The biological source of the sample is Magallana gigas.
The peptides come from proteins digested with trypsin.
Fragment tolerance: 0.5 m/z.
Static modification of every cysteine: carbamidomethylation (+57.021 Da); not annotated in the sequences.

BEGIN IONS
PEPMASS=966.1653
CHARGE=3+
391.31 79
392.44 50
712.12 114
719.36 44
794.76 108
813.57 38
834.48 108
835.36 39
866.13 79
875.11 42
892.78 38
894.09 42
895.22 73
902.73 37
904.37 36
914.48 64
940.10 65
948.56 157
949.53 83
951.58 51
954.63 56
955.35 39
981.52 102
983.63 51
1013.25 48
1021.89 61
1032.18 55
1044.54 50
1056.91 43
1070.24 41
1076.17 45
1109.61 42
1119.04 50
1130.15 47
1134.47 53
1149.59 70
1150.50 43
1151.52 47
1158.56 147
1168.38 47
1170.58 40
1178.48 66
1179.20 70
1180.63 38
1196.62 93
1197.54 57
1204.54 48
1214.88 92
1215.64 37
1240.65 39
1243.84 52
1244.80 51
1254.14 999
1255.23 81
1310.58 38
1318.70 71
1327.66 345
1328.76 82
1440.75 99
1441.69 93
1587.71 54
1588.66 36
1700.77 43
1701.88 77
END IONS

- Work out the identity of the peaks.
  391.31	y3
712.12	b13-H2O 2+
719.36	y6
794.76	b14 2+
834.48	y7
835.36	y7 13C
981.52	y8
1032.18	b18 2+
1109.61	y9
1130.15	y19 2+
1196.62	y10
1197.54	y10 13C
1240.65	b11
1327.66	b12
1328.76	b12 13C
1440.75	b13
1441.69	b13 13C
1587.71	b14
1588.66	b14 13C
1700.77	b15

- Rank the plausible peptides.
  * QLGIEPSLDTWSIFISQFDTQVFPK, almost certain, 99%

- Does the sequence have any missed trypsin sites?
  It has none.

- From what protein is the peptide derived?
  Uncharacterized protein (A0A8W8IGH8), residues 340 to 364.

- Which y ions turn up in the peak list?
  y3, y6, y7, y8, y9, y10 and y19.